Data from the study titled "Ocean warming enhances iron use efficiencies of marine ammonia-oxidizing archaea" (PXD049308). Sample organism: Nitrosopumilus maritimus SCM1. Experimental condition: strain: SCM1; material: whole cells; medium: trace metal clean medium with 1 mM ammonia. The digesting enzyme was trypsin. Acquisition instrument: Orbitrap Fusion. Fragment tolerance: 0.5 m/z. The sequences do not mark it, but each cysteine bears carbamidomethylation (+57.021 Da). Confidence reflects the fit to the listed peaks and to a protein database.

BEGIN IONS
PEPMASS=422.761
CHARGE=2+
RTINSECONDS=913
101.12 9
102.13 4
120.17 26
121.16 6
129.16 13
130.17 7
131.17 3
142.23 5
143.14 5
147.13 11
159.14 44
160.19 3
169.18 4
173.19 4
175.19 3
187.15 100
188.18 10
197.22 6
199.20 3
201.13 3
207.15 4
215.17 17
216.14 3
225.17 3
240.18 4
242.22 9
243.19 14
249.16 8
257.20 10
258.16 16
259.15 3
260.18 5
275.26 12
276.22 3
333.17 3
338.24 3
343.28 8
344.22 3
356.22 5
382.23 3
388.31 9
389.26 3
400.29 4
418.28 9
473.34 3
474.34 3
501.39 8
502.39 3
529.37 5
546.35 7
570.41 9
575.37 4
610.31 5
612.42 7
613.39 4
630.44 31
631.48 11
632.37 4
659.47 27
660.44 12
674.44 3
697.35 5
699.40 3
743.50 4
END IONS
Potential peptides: {"LTLEQLK": 0.45, "DVEKIIK": 0.30, "DVLKEIK": 0.10, "another sequence or form": 0.15}
The fragments do not clearly separate these candidates.
Assigned peaks (top candidate): a2 (187.15), y5 (630.44), b2 (215.17), y2-NH3 (243.19), y1-H2O (129.16), y1 (147.13), y5 iso1 (631.48), y3 (388.31), y2-H2O (242.22), y5-H2O (612.42), b2-H2O (197.22), y2 (260.18), y3 iso1 (389.26)